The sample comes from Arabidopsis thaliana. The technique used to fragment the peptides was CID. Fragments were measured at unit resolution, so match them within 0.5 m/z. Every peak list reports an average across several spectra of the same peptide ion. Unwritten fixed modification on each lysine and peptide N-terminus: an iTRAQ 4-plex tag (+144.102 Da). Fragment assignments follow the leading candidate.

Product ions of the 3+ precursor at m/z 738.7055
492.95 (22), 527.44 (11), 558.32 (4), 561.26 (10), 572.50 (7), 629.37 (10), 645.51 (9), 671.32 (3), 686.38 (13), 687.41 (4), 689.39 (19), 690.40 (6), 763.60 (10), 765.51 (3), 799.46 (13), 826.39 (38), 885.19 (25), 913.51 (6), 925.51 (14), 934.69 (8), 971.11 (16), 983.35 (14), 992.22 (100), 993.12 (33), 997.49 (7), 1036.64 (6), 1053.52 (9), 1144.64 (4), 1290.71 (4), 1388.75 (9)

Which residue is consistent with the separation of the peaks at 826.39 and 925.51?
The observed gap, 99.12, agrees with the residue mass of valine (V), 99.07.

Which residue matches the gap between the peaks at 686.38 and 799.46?
Gap of 113.08 observed, consistent with residue mass 113.08 for leucine or isoleucine (L/I).

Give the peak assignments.
492.95 [b9^2] | 527.44 [b10-H2O^2] | 558.32 [b4] | 561.26 [y5] | 572.50 [y10^2] | 629.37 [b5] | 645.51 [b12^2] | 671.32 [y6-H2O] | 686.38 [b6] | 687.41 [b6 13C] | 689.39 [y6] | 690.40 [y6 13C] | 763.60 [b14^2] | 799.46 [b7] | 826.39 [y7] | 885.19 [b16^2] | 913.51 [b8] | 925.51 [y8] | 934.69 [b17^2] | 971.11 [y19^2] | 983.35 [b18-H2O^2 or b18-NH3^2] | 992.22 [b18^2] | 1053.52 [b10-H2O] | 1388.75 [b13]

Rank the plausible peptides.
EINGAGINASFAVHQDVDGR
Posterior probability: 0.99

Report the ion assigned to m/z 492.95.
m/z 492.95 is assigned as b9^2, that is, the first 9 residues (EINGAGINA), charge 2+.

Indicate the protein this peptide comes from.
Ketol-acid reductoisomerase, chloroplastic (At3g58610, Q05758), residues 261 to 280.

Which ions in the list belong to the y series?
y5, y6, y7, y8, y10 and y19.